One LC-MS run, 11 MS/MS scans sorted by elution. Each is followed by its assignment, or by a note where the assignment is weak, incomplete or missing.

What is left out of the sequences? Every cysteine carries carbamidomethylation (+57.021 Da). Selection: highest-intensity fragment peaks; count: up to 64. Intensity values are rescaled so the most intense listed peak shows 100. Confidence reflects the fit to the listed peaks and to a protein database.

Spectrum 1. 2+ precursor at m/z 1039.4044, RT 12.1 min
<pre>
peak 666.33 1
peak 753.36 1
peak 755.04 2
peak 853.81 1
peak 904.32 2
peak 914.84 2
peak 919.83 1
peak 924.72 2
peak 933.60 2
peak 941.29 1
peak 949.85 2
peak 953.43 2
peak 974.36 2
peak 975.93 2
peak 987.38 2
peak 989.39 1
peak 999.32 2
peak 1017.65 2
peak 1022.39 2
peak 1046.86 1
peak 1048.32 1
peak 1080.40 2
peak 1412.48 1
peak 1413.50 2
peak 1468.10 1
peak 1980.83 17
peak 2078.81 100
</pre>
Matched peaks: 666.33 (b6) | 753.36 (b7) | 1412.48 (y12)
Match: HIVSNDSS(ph)DSDDESHEPK - 20%; HIVSNDSSDS(ph)DDESHEPK - 20%; HIVSNDSSDSDDES(ph)HEPK - 20%; something unlisted - 40%
The doubt is over which residue is modified.

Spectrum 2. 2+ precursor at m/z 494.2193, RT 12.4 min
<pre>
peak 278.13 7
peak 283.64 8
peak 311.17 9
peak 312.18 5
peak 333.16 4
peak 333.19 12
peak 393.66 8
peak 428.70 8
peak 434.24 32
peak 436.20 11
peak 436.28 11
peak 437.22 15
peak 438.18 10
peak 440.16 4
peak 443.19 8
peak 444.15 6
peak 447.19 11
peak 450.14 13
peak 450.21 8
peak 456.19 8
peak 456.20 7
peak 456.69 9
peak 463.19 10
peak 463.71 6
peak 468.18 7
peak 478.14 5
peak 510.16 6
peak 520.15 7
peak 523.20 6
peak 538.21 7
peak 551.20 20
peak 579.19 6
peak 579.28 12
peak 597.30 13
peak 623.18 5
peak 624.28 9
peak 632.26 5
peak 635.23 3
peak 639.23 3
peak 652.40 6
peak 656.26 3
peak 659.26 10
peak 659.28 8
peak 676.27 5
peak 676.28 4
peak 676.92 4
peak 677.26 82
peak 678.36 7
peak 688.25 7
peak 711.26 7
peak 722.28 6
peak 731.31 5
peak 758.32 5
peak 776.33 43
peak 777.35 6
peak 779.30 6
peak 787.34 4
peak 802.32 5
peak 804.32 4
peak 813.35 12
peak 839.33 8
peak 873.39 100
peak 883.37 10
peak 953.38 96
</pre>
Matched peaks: 873.39 (y7) | 677.26 (y5) | 776.33 (y6) | 434.24 (y4) | 333.19 (y3) | 659.26 (y5-18) | 311.17 (b3) | 444.15 (VY(ph)T internal) | 758.32 (y6-18) | 440.16 (PVY(ph) internal)
Match: NPVY(ph)TTGR - 98%
Matched intensity: 38%

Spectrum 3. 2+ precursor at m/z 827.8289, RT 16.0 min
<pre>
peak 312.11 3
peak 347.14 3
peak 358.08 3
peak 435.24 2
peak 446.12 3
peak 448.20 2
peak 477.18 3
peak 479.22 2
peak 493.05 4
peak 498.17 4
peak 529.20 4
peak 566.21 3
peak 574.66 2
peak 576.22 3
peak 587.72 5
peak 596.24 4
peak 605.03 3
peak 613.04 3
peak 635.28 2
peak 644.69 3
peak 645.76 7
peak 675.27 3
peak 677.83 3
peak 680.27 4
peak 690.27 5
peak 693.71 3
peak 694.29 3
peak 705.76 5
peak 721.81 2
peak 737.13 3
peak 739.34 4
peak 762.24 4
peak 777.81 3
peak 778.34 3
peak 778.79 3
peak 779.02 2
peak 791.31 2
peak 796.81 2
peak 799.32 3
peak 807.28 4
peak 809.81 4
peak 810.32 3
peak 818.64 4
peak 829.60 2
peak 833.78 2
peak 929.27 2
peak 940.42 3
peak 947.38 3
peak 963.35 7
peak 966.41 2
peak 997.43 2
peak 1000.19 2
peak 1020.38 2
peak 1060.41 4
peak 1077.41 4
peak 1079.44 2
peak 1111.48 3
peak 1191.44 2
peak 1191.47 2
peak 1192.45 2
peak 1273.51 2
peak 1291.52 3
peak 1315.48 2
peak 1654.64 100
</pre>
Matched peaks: 1654.64 (prec) | 645.76 (y12^2+) | 963.35 (y8) | 587.72 (y11-17^2+) | 690.27 (y5) | 596.24 (y11^2+) | 680.27 (y13-18^2+) | 1077.41 (y10) | 347.14 (b4-18) | 576.22 (y4) | 799.32 (y15^2+) | 675.27 (b8-17) | 947.38 (b11-18) | 635.28 (b7) | 1020.38 (y9) | 1079.44 (b12) | 1192.45 (y11 iso1) | 1191.44 (y11)
Match: GGYSVNGGSGENTY(ph)GR - 70%; GGYSVNGGSGENT(ph)YGR - 30%
The doubt is over which residue is modified.

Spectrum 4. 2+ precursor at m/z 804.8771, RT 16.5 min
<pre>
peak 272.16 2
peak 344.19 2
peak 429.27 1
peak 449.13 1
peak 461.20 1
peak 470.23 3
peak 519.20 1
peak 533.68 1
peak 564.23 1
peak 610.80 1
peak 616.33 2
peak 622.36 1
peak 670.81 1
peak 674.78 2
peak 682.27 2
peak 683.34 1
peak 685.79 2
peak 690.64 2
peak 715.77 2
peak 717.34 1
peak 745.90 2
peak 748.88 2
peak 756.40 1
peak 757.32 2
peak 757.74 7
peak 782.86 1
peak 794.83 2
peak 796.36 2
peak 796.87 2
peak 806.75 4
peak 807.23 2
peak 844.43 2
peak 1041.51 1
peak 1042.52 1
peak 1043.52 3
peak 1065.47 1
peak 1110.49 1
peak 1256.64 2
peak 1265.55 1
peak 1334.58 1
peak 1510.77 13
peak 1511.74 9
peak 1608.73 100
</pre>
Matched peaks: 1608.73 (prec) | 470.23 (b5-18) | 344.19 (b3) | 796.36 (prec-17^2+) | 1334.58 (y13-18) | 1265.55 (y12)
Match: KQSGSPTLDT(ph)APNGR - 25%; KQSGS(ph)PTLDTAPNGR - 25%; KQSGSPT(ph)LDTAPNGR - 10%; something unlisted - 40%
The doubt is over which residue is modified.

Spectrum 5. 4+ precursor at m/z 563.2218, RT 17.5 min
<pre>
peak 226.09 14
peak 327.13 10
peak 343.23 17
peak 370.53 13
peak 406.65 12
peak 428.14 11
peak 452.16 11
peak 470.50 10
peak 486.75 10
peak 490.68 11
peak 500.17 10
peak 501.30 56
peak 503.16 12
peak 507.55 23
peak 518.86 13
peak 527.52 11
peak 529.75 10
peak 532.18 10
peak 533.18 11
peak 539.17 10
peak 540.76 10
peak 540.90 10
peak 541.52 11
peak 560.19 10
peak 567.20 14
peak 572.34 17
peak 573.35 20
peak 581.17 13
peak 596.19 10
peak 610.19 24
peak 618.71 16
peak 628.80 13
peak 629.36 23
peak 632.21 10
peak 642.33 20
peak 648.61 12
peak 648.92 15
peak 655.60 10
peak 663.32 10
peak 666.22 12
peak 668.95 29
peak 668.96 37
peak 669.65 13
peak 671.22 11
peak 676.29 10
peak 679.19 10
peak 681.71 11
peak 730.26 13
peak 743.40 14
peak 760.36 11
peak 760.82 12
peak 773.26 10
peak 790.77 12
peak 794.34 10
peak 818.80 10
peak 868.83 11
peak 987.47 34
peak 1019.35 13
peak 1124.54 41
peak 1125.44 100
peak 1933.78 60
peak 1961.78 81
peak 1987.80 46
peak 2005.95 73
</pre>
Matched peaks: 1125.44 (prec^2+) | 1933.78 (y18-98) | 501.30 (y5) | 1124.54 (y11) | 987.47 (y10) | 629.36 (y7) | 343.23 (y3) | 572.34 (y6) | 743.40 (y8) | 503.16 (b12^3+) | 560.19 (b14^3+) | 676.29 (y13-17^2+)
Match: FAS(ph)DDEHDEHDENGATGPVK - 90%
Matched intensity: 32%

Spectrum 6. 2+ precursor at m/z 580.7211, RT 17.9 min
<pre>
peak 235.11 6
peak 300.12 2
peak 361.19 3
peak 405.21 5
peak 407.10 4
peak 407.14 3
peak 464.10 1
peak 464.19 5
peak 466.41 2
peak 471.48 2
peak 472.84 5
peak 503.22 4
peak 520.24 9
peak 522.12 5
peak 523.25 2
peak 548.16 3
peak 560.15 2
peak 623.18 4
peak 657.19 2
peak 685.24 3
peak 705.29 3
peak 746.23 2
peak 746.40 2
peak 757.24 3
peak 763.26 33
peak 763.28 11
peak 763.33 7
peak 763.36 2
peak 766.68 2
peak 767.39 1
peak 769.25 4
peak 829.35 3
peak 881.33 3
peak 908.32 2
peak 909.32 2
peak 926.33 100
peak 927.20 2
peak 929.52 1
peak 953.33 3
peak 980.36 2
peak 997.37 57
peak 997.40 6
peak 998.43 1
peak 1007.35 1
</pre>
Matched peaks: 926.33 (y6) | 997.37 (y7) | 763.26 (y5) | 520.24 (y4) | 235.11 (b2) | 405.21 (y3) | 407.10 (YY(ph) internal) | 623.18 (b4-18) | 746.23 (y5-17) | 980.36 (y7-17) | 909.32 (y6-17) | 908.32 (y6-18)
Match: YAYY(ph)DTER - 99%
Matched intensity: 69%

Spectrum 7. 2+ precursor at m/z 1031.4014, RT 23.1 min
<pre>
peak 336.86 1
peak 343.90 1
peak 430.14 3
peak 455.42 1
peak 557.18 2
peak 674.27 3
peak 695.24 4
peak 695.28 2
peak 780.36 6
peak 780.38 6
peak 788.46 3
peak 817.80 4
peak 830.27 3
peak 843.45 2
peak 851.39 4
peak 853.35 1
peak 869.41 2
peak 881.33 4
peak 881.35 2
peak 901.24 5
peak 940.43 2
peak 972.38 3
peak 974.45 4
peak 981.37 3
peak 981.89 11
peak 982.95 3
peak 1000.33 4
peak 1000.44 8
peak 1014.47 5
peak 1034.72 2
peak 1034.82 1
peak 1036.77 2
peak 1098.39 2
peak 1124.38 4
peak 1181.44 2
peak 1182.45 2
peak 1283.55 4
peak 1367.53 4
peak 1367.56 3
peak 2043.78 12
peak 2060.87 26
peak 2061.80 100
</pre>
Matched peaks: 2061.80 (prec) | 780.36 (y7) | 1124.38 (b9) | 851.39 (y8) | 695.24 (b6) | 1367.56 (y12) | 881.35 (b8) | 1181.44 (y10) | 1182.45 (y10 iso1) | 853.35 (a8)
Match: FANSCDSVY(ph)SACTDGTVK - 85%; something unlisted - 15%
Matched intensity: 48%

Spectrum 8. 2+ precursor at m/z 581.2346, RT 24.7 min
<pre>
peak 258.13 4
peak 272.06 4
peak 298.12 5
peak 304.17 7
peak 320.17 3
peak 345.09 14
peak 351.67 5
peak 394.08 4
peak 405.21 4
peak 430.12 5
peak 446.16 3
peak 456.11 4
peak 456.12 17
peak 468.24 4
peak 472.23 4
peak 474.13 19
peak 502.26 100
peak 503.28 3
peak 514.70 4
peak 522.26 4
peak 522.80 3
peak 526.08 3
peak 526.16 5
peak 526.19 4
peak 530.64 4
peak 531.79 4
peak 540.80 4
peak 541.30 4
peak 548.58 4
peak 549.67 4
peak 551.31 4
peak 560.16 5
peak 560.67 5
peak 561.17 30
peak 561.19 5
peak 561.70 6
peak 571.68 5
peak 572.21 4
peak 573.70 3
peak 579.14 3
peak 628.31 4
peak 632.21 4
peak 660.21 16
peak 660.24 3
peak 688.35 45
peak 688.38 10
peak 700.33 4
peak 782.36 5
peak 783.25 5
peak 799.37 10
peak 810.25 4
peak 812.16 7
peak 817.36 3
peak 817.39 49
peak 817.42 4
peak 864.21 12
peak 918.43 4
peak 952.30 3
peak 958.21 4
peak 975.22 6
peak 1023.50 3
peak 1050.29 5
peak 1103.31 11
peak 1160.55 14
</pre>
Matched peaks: 502.26 (y4) | 817.39 (y6) | 688.35 (y5) | 474.13 (b3) | 456.12 (b3-18) | 660.21 (b4) | 345.09 (b2) | 799.37 (y6-18) | 304.17 (y2) | 405.21 (y3) | 632.21 (a4) | 918.43 (y7)
Match: Y(ph)TEWPTER - 99%
Matched intensity: 52%

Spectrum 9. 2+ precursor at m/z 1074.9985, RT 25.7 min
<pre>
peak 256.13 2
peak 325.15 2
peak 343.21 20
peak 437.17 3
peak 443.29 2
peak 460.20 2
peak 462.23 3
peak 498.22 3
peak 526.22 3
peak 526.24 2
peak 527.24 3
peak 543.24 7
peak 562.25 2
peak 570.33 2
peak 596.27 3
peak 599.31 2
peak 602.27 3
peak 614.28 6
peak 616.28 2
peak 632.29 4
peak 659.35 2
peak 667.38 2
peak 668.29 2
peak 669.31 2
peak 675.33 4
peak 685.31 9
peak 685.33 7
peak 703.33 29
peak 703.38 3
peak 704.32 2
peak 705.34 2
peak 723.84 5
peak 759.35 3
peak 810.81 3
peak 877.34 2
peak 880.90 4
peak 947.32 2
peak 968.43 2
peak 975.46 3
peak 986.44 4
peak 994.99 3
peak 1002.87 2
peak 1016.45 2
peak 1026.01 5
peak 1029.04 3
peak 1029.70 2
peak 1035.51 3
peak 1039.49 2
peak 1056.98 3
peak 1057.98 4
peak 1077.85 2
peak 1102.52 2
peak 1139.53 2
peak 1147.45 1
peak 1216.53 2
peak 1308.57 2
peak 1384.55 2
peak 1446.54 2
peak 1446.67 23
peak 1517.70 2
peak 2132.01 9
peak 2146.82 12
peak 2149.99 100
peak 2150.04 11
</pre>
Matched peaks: 703.33 (b8) | 1446.67 (y13) | 343.21 (y3) | 685.31 (b8-18) | 543.24 (b6-18) | 614.28 (b7-18) | 1026.01 (prec-98^2+) | 723.84 (y13^2+) | 675.33 (a8) | 632.29 (b7) | 986.44 (b11) | 880.90 (y17^2+) | 759.35 (y14^2+) | 1216.53 (b13) | 1517.70 (y14) | 968.43 (b11-18) | 570.33 (y5)
Match: EASTTAAAPGEETS(ph)PVQVPAR - 80%; EASTTAAAPGEET(ph)SPVQVPAR - 10%
The doubt is over which residue is modified.

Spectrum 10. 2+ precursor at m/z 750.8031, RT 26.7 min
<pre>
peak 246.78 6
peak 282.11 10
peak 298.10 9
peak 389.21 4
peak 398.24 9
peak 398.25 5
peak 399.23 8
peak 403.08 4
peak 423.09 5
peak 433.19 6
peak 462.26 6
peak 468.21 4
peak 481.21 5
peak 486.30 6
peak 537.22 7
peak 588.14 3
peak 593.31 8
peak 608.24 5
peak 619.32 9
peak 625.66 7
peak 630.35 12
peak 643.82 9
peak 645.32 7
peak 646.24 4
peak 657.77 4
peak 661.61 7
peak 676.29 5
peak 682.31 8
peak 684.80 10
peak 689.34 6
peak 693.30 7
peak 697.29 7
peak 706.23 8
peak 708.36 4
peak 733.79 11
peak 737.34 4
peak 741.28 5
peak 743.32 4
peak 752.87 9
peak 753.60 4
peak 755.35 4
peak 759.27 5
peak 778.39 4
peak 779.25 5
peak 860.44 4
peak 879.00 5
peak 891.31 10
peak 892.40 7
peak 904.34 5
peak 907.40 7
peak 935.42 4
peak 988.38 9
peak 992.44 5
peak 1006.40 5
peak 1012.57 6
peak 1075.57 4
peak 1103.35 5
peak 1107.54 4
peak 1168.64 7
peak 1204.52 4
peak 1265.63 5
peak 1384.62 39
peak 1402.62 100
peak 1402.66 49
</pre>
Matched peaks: 298.10 (b2) | 398.24 (y4) | 537.22 (b5-98) | 904.34 (b8-98) | 1103.35 (b9) | 468.21 (b4) | 935.42 (y9-98) | 737.34 (b7-98)
Match: HCGLS(ph)LSS(ph)TPPGK - 30%; HCGLSLSS(ph)T(ph)PPGK - 25%; HCGLS(ph)LSST(ph)PPGK - 20%; HCGLSLS(ph)S(ph)TPPGK - 5%; something unlisted - 20%
The doubt is over which residue is modified.

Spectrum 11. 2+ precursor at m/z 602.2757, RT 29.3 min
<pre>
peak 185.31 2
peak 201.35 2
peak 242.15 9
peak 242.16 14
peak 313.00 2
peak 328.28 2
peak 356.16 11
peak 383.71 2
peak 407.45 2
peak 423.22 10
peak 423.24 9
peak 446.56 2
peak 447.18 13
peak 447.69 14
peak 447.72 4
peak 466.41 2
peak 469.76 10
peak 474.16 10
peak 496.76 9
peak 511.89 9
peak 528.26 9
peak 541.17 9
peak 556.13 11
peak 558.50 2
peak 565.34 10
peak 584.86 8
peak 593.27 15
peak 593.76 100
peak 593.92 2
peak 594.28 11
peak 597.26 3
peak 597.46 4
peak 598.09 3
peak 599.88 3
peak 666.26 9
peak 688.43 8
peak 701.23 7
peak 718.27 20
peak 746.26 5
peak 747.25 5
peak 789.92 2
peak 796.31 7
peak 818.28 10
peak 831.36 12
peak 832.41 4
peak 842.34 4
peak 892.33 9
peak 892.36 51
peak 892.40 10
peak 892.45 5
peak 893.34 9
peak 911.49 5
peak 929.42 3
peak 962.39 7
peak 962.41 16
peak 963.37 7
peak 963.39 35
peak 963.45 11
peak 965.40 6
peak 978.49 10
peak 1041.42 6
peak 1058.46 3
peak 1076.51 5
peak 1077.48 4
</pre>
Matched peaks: 593.76 (prec-17^2+) | 892.36 (b6) | 718.27 (y4) | 593.27 (prec-18^2+) | 831.36 (y5) | 356.16 (b3-17) | 242.15 (b2) | 962.39 (y6) | 701.23 (y4-17) | 1058.46 (y7-17)
Match: QLMLYY(ph)HR - 70%; QLMLY(ph)YHR - 30%
The doubt is over which residue is modified.

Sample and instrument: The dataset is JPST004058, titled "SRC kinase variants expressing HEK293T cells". The sample was sourced from Homo sapiens. Sample details: strain: HEK293T; material: cell lysate; extract: TiO2 phosphopeptide enrichment. Enzyme: trypsin.